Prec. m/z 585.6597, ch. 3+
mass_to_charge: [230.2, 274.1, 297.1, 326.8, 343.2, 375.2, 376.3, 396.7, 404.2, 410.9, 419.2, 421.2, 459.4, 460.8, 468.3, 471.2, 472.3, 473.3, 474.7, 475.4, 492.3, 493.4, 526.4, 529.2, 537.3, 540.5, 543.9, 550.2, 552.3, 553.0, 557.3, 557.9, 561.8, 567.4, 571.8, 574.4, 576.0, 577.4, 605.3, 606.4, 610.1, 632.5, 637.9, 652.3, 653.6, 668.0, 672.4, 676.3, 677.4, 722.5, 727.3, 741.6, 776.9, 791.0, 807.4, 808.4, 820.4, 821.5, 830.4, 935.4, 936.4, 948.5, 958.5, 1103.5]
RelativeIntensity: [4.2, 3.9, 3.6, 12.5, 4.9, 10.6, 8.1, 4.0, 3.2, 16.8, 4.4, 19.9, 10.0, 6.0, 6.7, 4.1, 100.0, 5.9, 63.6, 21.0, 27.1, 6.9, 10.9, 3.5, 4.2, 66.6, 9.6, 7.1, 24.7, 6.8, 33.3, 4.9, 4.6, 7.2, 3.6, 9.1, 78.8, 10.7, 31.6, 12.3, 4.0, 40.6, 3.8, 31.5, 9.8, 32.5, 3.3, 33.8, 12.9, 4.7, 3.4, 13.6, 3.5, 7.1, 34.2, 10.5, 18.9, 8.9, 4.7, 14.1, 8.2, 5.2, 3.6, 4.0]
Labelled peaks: 576.0 b9^2+; 540.5 b8^2+; 474.7 b7^2+; 632.5 b10^2+; 807.4 y7; 676.3 y6; 668.0 b11^2+; 605.3 y5; 652.3 b4; 492.3 y4; 552.3 y10^2+; 421.2 y3; 820.4 b6; 410.9 b6^2+; 935.4 y8; 741.6 b12^2+; 677.4 y6 isotope; 326.8 b4^2+; 606.4 y5 isotope; 375.2 b5^2+; 808.4 y7 isotope; 821.5 b6 isotope; 936.4 y8 isotope; 791.0 b13^2+; 493.4 y4 isotope; 468.3 y8^2+; 948.5 b7; 537.3 b3; 1103.5 y10; 274.1 y2
Proposed sequence: (tmt)-HGLDPAQMALAFVR (high, 99%)
PTMs: a TMT 6/10/11-plex tag on the N-terminus
Formula: C76[13C]4H128N21[15N]O20S
Error: +4.1 ppm
Intensity explained: 67%
Cleavages seen: 11 of 13
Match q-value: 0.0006
Residues the ladder does not order: H1-L3

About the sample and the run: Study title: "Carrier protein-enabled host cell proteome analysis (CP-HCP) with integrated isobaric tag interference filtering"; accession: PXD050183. The sample under study is from Escherichia coli. The study tests how a high-abundance recombinant protein (BSA) interferes with quantification of E. coli host cell proteins in TMT-multiplexed carrier-proteome experiments. It compares MS2 and MS3 (SPS with real-time search) acquisition methods and introduces an interference detection channel to flag co-isolation and co-fragmentation. Sample details: strain: DH5-alpha; material: cell lysate digest; medium: LB broth. Proteins were subjected to digestion with trypsin. MS/MS on Orbitrap Fusion, fragmentation by CID. Fragment masses are of low resolution, good to about 0.5 m/z.